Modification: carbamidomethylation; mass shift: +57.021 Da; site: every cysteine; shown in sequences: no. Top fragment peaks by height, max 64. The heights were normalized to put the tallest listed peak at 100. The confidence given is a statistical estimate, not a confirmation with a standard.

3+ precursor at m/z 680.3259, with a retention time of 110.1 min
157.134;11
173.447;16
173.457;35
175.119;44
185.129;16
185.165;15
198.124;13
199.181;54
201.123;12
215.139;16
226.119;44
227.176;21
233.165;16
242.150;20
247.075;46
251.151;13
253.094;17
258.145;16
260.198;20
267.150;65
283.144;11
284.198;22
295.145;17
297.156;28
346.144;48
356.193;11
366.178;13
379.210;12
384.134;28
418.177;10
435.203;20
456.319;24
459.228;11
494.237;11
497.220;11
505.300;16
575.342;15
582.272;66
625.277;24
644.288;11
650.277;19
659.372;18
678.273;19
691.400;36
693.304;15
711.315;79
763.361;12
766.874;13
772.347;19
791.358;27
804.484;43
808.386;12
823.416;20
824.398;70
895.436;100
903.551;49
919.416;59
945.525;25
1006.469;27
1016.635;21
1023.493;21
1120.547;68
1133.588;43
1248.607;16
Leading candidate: FFMN[Deamidated]HLQPQALEFMER (strong, 95%)
Modified residues: deamidation on N4
Elemental formula: C93H135N23O25S2
Monoisotopic mass: 2037.9441 Da
Precursor error: +5.8 ppm
Share of listed intensity explained: 59%
Marked peaks:
175.12	y1+
435.20	y3+
582.27	y4+
711.32	y5+
824.40	y6+
895.44	y7+
1023.49	y8+
1120.55	y9+
1248.61	y10+
295.15	b2+
678.27	b5+
791.36	b6+
919.42	b7+
418.18	y3-NH3+
693.30	y5-H2O+
1006.47	y8-NH3+
267.15	a2+
650.28	a5+
763.36	a6+
157.13	internal AL-CO
185.13	internal AL
198.12	internal QP-CO
226.12	internal QP
242.15	internal LQ
247.08	internal MN[Deamidated]
251.15	internal HL
253.09	internal N[Deamidated]H
297.16	internal PQA
366.18	internal N[Deamidated]HL
379.21	internal HLQ
384.13	internal MN[Deamidated]H
494.24	internal N[Deamidated]HLQ
497.22	internal MN[Deamidated]HL

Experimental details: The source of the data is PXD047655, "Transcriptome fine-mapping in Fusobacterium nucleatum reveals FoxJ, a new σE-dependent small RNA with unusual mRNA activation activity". Biological source: Fusobacterium nucleatum subsp. nucleatum ATCC 23726. Sample conditions: strain: ATCC 23726; material: cells; genome: NZ_CP028109.1. Digestion protease: trypsin. Acquisition: HCD on Orbitrap Fusion.